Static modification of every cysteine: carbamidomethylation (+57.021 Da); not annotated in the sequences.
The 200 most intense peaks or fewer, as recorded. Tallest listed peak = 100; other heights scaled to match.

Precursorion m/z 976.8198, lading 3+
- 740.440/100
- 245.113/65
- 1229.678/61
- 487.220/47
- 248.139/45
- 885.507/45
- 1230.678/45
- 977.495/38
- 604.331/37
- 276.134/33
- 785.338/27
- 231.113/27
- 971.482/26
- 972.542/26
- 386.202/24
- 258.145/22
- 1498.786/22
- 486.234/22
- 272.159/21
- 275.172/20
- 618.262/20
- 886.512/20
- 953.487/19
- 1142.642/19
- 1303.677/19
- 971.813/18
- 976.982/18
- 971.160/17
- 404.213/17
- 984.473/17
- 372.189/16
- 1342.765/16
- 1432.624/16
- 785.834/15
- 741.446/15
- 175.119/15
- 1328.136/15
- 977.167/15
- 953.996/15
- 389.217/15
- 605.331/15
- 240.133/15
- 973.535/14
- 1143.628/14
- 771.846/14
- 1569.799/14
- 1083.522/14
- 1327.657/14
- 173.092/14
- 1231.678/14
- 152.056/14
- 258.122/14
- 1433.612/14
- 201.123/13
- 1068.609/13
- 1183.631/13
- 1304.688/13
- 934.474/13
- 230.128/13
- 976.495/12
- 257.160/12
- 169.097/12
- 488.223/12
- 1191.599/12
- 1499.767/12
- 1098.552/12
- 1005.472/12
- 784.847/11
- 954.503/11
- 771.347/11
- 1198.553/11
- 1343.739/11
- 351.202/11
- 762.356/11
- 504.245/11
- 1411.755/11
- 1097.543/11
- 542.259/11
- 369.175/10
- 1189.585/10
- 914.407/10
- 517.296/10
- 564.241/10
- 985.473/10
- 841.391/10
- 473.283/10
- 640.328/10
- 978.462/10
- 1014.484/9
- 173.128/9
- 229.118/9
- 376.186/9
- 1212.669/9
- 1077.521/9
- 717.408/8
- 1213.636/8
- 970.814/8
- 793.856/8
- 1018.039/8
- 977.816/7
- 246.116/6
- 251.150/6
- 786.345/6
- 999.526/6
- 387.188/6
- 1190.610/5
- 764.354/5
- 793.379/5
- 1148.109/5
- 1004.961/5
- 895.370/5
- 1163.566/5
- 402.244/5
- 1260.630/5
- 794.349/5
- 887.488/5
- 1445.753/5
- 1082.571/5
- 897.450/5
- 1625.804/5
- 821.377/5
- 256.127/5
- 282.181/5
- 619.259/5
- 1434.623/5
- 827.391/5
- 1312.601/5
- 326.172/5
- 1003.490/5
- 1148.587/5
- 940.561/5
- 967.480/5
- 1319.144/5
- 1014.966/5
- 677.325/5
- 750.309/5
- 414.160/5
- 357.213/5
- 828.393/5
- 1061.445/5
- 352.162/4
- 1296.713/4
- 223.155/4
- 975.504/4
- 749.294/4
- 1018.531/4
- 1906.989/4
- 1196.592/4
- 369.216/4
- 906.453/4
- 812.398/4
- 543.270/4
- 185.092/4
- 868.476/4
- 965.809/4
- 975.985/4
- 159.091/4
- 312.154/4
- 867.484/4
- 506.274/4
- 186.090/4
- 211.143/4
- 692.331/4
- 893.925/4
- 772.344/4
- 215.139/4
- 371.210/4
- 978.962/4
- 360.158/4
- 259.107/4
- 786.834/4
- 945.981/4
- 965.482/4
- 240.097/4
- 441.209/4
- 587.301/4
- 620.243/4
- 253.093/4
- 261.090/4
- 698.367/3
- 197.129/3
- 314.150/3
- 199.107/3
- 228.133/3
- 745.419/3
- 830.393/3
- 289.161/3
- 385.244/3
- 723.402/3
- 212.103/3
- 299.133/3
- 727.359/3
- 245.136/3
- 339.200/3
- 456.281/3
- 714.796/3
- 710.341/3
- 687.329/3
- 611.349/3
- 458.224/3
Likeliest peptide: QFLDMMEKPDVDHISGLSPAISIEQK 99%
Mass error: -1.1 ppm; Bond coverage: 15 of 25; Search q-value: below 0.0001; Protein: UvrABC system protein A (uvrA, Q5LRB1); Location: 66-91; Species: Ruegeria pomeroyi; Measured neutral mass: 2927.438 Da; Residues the ladder does not order: Q1-F2, M5-E7, P9-H13, G16-L17, P19-A20, Q25-K26
Explained peaks: 169.097 -> int PA | 173.128 -> int IS-CO | 185.092 -> int SP | 201.123 -> int IS | 223.155 -> int HI-CO | 229.118 -> int LD | 248.139 -> a2 | 251.150 -> int HI | 253.093 -> int DH | 256.127 -> int SPA | 257.160 -> y2-H2O | 258.122 -> b2-H2O | 258.145 -> y2-NH3 | 259.107 -> b2-NH3 | 261.090 -> int ME | 275.172 -> y2 | 276.134 -> b2 | 282.181 -> int PAI | 312.154 -> int PDV | 352.162 -> int VDH | 360.158 -> int LDM | 369.216 -> int LSPA | 371.210 -> b3-H2O | 372.189 -> b3-NH3 | 376.186 -> int FLD | 386.202 -> y3-H2O | 387.188 -> y3-NH3 | 389.217 -> b3 | 404.213 -> y3 | 458.224 -> int SIEQ | 486.234 -> b4-H2O | 487.220 -> b4-NH3 | 488.223 -> b4-NH3 iso1 | 504.245 -> b4 | 517.296 -> y4 | 564.241 -> int PDVDH | 587.301 -> y5-NH3 | 604.331 -> y5 | 605.331 -> y5 iso1 | 618.262 -> b5-NH3 | 677.325 -> int PDVDHI | 717.408 -> y6 | 749.294 -> b6-NH3 | 784.847 -> b13-H2O^2 | 785.338 -> b13-NH3^2 | 785.834 -> b13-NH3^2 iso1 | 793.856 -> b13^2 | 841.391 -> b14-H2O^2 | 867.484 -> y8-H2O | 868.476 -> y8-NH3 | 885.507 -> y8 | 886.512 -> y8 iso1 | 893.925 -> b15^2 | 895.370 -> b7 | 953.487 -> y18^2 | 953.996 -> y18^2 iso1 | 954.503 -> y18^2 iso2 | 970.814 -> prec-H2O^3 | 971.160 -> prec-NH3^3 | 972.542 -> y9 | 1068.609 -> y10-NH3 | 1142.642 -> y11 | 1229.678 -> y12 | 1230.678 -> y12 iso1 | 1231.678 -> y12 iso2 | 1319.144 -> b24-NH3^2 | 1327.657 -> b24^2 | 1342.765 -> y13 | 1432.624 -> b12-NH3
Probably mixed in: TAVLASDLDQSIPGLAINR (2+, m/z 977.53): 173.092 -> b2 | 175.119 -> y1 | 272.159 -> b3 | 289.161 -> y2 | 385.244 -> b4 | 402.244 -> y3 | 456.281 -> b5 | 473.283 -> y4 | 740.440 -> y7 | 940.561 -> y9 | 1411.755 -> y13 | 1498.786 -> y14

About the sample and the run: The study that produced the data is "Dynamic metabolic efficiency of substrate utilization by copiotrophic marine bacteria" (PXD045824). Organisms in this study: Alteromonas macleodii and Ruegeria pomeroyi DSS-3. Recorded for this sample: strain: DSS-3; material: cells; medium: glucose + acetate. Protease used: trypsin. The data come from Orbitrap Fusion.